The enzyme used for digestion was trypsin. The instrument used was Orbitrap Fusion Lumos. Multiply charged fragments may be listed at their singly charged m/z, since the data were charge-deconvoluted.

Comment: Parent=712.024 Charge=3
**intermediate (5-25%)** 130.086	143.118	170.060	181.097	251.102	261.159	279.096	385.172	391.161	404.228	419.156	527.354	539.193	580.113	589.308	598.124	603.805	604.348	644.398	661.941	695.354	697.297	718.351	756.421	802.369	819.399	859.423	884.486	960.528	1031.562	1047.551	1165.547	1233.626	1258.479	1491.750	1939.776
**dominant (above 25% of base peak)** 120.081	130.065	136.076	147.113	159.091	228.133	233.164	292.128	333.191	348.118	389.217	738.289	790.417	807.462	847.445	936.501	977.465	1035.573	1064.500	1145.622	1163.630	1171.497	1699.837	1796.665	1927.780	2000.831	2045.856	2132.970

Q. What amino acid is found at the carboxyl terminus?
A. That is lysine (K).

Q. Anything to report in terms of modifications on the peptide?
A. No modification to report.

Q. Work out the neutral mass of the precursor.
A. Result 2133.050 Da; calc: (m/z − 1.00728) × 3.

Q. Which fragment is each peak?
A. 147.113 y1; 527.354 y5; 756.421 y7; 884.486 y8; 1047.551 y9; 1233.626 y10; 695.354 y12++; 292.128 b2; 802.369 b8; 130.086 y1-NH3; 136.076 immonium Y; 159.091 immonium W

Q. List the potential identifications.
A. YQPGDALGVWYQNDPALVK (prob. 99%)

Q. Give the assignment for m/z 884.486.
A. m/z 884.486 corresponds to y8, i.e. the last 8 residues (QNDPALVK), charge 1+.

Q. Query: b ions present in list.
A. b2 and b8.

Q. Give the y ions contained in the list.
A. y1, y5, y7, y8, y9, y10 and y12.

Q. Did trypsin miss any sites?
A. The peptide contains none.